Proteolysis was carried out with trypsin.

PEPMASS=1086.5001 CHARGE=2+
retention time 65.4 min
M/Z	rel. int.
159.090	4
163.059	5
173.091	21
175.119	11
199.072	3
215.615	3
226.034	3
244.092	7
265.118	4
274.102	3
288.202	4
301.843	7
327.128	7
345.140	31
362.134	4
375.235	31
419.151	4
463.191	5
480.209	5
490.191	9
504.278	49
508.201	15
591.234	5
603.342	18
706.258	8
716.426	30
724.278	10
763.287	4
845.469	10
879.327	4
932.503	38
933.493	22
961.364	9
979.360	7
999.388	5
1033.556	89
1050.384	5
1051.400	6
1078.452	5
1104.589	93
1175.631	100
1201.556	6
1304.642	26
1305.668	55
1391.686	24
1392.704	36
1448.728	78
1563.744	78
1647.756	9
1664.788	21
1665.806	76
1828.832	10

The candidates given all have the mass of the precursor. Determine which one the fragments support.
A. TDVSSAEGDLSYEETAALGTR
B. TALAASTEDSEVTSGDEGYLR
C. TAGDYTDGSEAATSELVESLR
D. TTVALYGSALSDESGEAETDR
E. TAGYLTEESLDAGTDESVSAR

C fits best. b and y ions matched to peaks: 1 for A, 3 for B, 19 for C, 1 for D and 2 for E.

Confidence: 99%
Fragment matches:
y(1)+ 175.119
y(2)+ 288.202
y(3)+ 375.235
y(4)+ 504.278
y(5)+ 603.342
y(6)+ 716.426
y(7)+ 845.469
y(8)+ 932.503
y(9)+ 1033.556
y(10)+ 1104.589
y(11)+ 1175.631
y(13)+ 1391.686
y(14)+ 1448.728
y(15)+ 1563.744
y(16)+ 1664.788
b(2)+ 173.091
b(4)+ 345.140
b(5)+ 508.201
b(7)+ 724.278
y(16)-NH3+ 1647.756
b(4)-H2O+ 327.128
b(5)-H2O+ 490.191
b(6)-H2O+ 591.234
b(7)-H2O+ 706.258
b(8)-H2O+ 763.287
b(10)-H2O+ 979.360
b(11)-H2O+ 1050.384
a(5)+ 480.209
int(AGD) 244.092
int(YT) 265.118
int(TDG) 274.102